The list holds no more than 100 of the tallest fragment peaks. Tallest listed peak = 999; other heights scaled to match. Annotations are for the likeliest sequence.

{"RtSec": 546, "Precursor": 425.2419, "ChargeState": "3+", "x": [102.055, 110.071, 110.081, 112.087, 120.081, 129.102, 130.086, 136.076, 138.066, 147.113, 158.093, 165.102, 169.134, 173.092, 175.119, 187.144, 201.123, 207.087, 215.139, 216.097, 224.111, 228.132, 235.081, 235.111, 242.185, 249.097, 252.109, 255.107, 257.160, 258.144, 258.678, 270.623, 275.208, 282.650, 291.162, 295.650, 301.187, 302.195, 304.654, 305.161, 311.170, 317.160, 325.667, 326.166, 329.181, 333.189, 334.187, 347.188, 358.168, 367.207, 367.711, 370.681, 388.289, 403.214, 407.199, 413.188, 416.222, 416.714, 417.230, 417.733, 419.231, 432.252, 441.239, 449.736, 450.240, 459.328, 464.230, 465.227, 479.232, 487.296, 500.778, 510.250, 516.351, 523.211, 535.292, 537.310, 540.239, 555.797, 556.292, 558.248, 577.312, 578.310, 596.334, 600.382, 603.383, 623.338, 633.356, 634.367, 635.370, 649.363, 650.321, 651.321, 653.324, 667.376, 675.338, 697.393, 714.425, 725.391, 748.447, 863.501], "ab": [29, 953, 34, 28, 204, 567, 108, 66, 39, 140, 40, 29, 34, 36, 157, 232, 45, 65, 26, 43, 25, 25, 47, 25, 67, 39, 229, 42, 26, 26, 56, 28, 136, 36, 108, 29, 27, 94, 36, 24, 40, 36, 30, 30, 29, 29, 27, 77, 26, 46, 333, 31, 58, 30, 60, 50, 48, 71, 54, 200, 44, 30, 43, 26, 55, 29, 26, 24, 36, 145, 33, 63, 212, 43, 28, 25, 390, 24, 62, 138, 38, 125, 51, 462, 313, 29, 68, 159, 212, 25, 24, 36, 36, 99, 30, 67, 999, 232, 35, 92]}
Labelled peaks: 129.102: y(1)-H2O, 540.239: b(5)-H2O, 603.383: y(6), 516.351: y(5), 147.113: y(1), 558.248: b(5), 275.208: y(2), 130.086: y(1)-NH3, 302.195: y(6)++, 388.289: y(3), 258.678: y(5)++, 419.231: p-H2O+++, 216.097: int(SGA), 311.170: b(3)-H2O, 173.092: a(2), 653.324: b(6)-H2O, 370.681: b(7)-H2O++, 459.328: y(4), 102.055: a(1), 329.181: b(3), 270.623: b(5)-H2O++, 301.187: a(3), 258.144: int(LSG), 537.310: y(10)++, 555.797: b(11)-NH3++
Best hit: EAKNDLSGAIKK - 0.99
Mods: none
Monoisotopic mass: 1272.7038 Da
Cleavages seen: 9 of 11
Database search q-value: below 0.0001
Organism: Akkermansia muciniphila
Measured neutral mass: 1272.704 Da

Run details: Taxonomy: Akkermansia muciniphila ATCC BAA-835. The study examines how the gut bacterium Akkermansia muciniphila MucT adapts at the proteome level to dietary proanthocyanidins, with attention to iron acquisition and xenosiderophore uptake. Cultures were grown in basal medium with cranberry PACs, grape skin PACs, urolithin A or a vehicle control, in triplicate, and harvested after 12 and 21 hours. The sample: strain: MucT (ATCC BAA-835); material: cells; medium: basal medium; treatment: vehicle control; time: 12 h. The peptides result from digestion with trypsin. The mass spectrometer used was Orbitrap Exploris 480, with HCD as the fragmentation method.